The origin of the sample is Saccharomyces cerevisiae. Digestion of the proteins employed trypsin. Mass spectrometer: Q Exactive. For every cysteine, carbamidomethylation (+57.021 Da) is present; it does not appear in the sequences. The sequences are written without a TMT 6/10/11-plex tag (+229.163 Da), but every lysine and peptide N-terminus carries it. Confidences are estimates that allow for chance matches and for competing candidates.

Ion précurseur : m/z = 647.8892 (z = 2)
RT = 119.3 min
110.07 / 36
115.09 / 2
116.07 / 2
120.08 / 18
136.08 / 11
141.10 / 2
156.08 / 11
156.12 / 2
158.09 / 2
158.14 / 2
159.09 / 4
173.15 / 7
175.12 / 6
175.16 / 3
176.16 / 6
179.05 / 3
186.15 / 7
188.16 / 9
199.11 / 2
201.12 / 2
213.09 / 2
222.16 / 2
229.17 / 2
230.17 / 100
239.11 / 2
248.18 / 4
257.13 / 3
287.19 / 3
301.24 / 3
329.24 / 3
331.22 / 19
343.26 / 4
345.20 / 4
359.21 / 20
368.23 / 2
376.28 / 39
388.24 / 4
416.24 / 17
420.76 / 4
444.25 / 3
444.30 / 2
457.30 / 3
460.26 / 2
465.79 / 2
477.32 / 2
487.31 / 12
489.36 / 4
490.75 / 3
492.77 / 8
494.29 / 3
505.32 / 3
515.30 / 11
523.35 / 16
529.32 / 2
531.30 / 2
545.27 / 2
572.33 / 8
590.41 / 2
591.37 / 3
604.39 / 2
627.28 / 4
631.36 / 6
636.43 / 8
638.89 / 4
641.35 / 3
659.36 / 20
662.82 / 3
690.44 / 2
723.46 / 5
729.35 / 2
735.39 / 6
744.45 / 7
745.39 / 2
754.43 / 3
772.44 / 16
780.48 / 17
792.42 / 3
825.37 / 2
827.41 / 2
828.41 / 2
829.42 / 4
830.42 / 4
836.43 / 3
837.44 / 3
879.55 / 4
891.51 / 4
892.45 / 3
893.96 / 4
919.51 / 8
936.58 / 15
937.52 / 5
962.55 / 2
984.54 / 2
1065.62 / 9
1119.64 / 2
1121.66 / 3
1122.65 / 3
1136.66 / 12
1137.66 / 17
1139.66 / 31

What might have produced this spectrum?
EGVGSLFK
Assignment confidence: 99%

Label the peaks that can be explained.
120.08 → immonium F
230.17 → whole tag
331.22 → a1+
359.21 → b1+
376.28 → y1+
388.24 → a2+
416.24 → b2+
487.31 → a3+
515.30 → b3+
523.35 → y2+
572.33 → b4+
631.36 → a5+
636.43 → y3+
638.89 → precursor-H2O++
641.35 → b5-H2O+
659.36 → b5+
723.46 → y4+
744.45 → a6+
754.43 → b6-H2O+
772.44 → b6+
780.48 → y5+
879.55 → y6+
891.51 → a7+
919.51 → b7+
936.58 → y7+